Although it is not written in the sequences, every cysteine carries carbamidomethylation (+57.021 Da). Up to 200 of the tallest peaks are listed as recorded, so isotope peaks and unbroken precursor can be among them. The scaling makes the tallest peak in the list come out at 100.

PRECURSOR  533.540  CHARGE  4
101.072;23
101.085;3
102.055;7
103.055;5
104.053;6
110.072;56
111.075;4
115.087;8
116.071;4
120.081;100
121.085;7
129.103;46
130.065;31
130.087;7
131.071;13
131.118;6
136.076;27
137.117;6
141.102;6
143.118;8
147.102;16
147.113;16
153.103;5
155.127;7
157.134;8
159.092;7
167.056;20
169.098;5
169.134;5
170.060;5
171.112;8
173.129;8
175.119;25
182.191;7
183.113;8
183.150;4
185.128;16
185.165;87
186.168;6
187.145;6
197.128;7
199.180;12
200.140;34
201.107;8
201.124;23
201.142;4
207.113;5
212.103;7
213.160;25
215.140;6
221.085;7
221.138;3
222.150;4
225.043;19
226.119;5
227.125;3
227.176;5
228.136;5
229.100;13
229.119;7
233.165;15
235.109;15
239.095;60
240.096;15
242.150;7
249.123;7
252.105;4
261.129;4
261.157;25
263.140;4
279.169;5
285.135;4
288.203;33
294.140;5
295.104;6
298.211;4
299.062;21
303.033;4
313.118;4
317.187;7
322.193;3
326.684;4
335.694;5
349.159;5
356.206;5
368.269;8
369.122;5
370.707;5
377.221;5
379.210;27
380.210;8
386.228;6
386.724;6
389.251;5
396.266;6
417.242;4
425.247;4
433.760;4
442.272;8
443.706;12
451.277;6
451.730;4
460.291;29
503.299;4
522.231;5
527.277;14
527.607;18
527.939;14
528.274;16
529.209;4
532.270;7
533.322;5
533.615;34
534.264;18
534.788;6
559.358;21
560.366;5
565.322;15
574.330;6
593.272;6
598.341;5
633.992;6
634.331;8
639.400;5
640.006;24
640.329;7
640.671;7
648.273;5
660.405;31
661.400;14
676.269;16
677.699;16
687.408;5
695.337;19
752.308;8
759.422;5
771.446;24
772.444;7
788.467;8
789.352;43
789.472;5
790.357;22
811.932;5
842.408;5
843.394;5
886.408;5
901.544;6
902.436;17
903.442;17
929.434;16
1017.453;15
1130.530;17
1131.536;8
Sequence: VLDFEHFLPMLQTVAKNK isolated at M+1, fairly confident, 90%
PTMs: none
Formula: C99H156N24O26S
Matched intensity: 34%
From protein: Myosin light polypeptide 6 (MYL6, P60660)
Protein's organism: Homo sapiens
Fragment annotation:
m/z 120.081: imm(F)
m/z 185.165: a2
m/z 110.072: imm(H)
m/z 129.103: y1-H2O
m/z 660.405: y6
m/z 460.291: y4
m/z 213.160: b2
m/z 261.157: y2
m/z 640.006: y16^3+
m/z 771.446: y7-NH3
m/z 101.072: imm(Q)
m/z 559.358: y5
m/z 147.113: y1
m/z 677.699: y17^3+
m/z 565.322: y10^2+
m/z 788.467: y7
m/z 442.272: y8-H2O^2+
m/z 130.087: y1-NH3
m/z 121.085: imm(F) iso1
m/z 772.444: y7-NH3 iso1
m/z 102.055: imm(E)
m/z 451.277: y8^2+
m/z 386.228: y7-NH3^2+
m/z 186.168: a2 iso1
m/z 104.053: imm(M)
m/z 901.544: y8
m/z 389.251: y3
m/z 377.221: y10^3+
m/z 789.472: y7 iso1
m/z 560.366: y5 iso1
m/z 529.209: internal-DFEH
m/z 111.075: imm(H) iso1
m/z 322.193: y6-NH3^2+

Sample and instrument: Sample organism: Homo sapiens. Sample details: material: prostate tissue, formalin-fixed paraffin-embedded; method: Super-SILAC spike-in standard, SAX fractionation, Q Exactive; extract: whole cell protein extract, FASP digest. Proteins were subjected to digestion with trypsin. The method of fragmentation was HCD.